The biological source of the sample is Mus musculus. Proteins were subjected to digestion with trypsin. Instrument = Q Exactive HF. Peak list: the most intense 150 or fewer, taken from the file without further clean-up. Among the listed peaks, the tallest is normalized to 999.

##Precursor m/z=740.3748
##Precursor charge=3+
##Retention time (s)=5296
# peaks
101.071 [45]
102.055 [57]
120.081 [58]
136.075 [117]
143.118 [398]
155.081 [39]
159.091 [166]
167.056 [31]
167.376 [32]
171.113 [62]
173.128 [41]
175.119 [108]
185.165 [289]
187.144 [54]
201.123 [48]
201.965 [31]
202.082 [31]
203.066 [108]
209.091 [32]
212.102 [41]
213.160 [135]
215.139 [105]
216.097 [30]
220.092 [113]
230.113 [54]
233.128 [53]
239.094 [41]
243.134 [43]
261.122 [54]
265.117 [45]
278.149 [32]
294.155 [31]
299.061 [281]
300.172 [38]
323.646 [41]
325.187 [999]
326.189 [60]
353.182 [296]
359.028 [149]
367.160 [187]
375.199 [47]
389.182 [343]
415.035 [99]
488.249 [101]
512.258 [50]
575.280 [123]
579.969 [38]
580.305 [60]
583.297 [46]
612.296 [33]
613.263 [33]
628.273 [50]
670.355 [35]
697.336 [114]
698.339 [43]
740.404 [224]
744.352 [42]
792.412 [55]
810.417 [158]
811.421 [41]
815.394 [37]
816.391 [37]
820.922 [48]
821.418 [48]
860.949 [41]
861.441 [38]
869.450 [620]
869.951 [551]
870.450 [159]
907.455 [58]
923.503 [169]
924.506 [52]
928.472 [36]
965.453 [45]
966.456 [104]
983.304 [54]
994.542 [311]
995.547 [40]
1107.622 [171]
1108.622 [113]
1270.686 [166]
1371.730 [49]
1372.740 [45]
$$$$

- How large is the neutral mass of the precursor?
  Neutral mass = 3 × (m/z − 1.00728) = 2218.103 Da.

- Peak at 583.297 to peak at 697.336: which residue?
  It works out to 114.039, which fits asparagine (N) (residue mass 114.043).

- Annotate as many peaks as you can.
  m/z 175.119: y1
m/z 375.199: y3
m/z 512.258: y4
m/z 583.297: y5
m/z 697.336: y6
m/z 810.417: y7
m/z 923.503: y8
m/z 994.542: y9
m/z 1107.622: y10
m/z 1270.686: y11
m/z 1371.730: y12
m/z 792.412: y14^2
m/z 820.922: y15^2
m/z 869.450: y16^2
m/z 353.182: b4
m/z 155.081: a2
m/z 212.102: a3
m/z 325.187: a4
m/z 367.160: internal-PGPD
m/z 101.071: imm(Q)
m/z 102.055: imm(E)
m/z 136.075: imm(Y)
m/z 326.189: a4 M+1
m/z 698.339: y6 M+1
m/z 811.421: y7 M+1
m/z 821.418: y15^2 M+1
m/z 869.951: y16^2 M+1
m/z 870.450: y16^2 M+2
m/z 924.506: y8 M+1
m/z 995.547: y9 M+1
m/z 1108.622: y10 M+1
m/z 1372.740: y12 M+1

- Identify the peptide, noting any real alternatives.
  [Gln->pyro-Glu]-QAGIEPGPDTYLALLNAHAER [0.99]